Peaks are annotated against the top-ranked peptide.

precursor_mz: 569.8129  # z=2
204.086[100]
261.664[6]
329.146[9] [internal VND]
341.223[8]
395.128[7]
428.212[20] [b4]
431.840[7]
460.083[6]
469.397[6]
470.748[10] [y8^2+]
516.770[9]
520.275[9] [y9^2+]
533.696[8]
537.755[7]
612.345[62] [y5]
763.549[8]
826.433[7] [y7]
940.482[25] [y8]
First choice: VVNDVPPKDR [near certain, 99%]
Modified residues: none | Chemical formula: C49H83N15O16 | Calculated monoisotopic mass: 1137.6142 Da | Mass error: -2.6 ppm | Explained intensity: 45% | Backbone bonds with an ion: 5 of 9 | Neutral mass: 1137.611 Da

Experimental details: Sample details: organism: enrichment culture dominated by Candidatus Alkanivorans nitratireducens; material: enrichment culture cells; treatment: butane and nitrate; time: Phase 1 (nitrate reduction); setting: anaerobic bioreactor. Protease used: trypsin. The peptide ions were fragmented by HCD; the mass spectrometer was Q Exactive.